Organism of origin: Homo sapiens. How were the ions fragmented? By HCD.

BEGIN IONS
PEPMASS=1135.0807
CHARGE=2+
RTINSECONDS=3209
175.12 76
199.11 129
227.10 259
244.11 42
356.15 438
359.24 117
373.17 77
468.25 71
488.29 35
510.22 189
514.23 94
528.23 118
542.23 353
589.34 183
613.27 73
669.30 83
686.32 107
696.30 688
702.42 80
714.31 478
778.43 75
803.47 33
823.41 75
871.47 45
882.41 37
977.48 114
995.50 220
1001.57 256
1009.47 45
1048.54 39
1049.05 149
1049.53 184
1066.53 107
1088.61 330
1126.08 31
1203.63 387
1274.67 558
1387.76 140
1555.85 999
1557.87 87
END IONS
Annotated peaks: 175.12 = y1, 359.24 = y3, 488.29 = y4, 589.34 = y5, 702.42 = y6, 803.47 = y7, 1001.57 = y9, 1088.61 = y10, 1203.63 = y11, 1274.67 = y12, 1387.76 = y13, 1555.85 = y15, 778.43 = y15 2+, 871.47 = y16 2+, 1049.05 = y19 2+, 528.23 = b5, 714.31 = b6, 882.41 = b8, 995.50 = b9, 1066.53 = b10, 510.22 = b5-H2O, 696.30 = b6-H2O, 977.48 = b9-H2O, 686.32 = a6, 1126.08 = prec-H2O 2+, 199.11 = int TP, 227.10 = int PE, 356.15 = int PEE, 468.25 = int PALAD, 542.23 = int PEEW
Top candidate: ATPEEWPALADSPTTLTEALR (secure)
Species: Homo sapiens; Measured neutral mass: 2268.147 Da; Residues the ladder does not order: A1-T2, P3-E5, P7-A8, P13-T14, A19-L20